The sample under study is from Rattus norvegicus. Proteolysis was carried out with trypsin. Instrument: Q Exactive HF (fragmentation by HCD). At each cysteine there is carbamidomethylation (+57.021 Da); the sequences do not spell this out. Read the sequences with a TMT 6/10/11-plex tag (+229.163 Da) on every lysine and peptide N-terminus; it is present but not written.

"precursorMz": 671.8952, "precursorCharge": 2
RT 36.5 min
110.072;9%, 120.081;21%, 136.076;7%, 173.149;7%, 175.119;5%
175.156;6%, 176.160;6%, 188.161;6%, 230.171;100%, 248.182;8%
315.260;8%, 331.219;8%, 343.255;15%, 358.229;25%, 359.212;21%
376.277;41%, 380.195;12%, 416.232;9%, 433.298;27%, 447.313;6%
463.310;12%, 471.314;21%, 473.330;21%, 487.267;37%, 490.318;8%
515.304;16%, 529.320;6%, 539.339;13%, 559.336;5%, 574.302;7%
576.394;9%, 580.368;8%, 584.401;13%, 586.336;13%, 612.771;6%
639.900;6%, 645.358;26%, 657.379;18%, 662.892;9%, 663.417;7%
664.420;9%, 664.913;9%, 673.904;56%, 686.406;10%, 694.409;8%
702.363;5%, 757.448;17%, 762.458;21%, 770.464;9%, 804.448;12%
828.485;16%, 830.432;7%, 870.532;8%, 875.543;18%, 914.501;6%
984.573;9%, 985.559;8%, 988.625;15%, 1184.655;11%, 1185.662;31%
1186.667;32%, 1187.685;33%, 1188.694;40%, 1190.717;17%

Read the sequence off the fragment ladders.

The precursor ion (m/z 671.8952, charge 2+) has a neutral mass of 1341.776 Da.

Starting from water plus a proton (19.018), the y series reads from the C-terminus:
y1 376.277: +357.259 = K(+229.16)
y2 539.339: +163.062 = Y
y3 686.406: +147.067 = F
y4 757.448: +71.042 = A
y5 828.485: +71.037 = A
y ion 984.573: +156.088 = possibly R, or G + V
Interval from the last y ion to the full peptide (MH+): 358.21 = E with the terminal +229.16

The b ladder begins at 1.007 (a proton) and is read from the N-terminus:
b1 359.212: +358.205 = E with the terminal +229.16
b2 416.232: +57.020 = G
b3 515.304: +99.072 = V
b4 586.336: +71.032 = A
b5 657.379: +71.043 = A
b6 804.448: +147.069 = F
From the final b ion to the whole peptide (MH+ minus water): 520.32 = possibly K(+229.16) + Y

Answer: the peptide is EGVAAFYK, with calculated mass 1341.770 Da.

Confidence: firm, 99%
Peak annotations: y1 (376.277), y2 (539.339), y3 (686.406), y4 (757.448), y5 (828.485), y7 (984.573), b1 (359.212), b2 (416.232), b3 (515.304), b4 (586.336), b5 (657.379), b6 (804.448), a1 (331.219), p-H2O 2+ (662.892), imm F (120.081), imm Y (136.076), cleaved tag (230.171)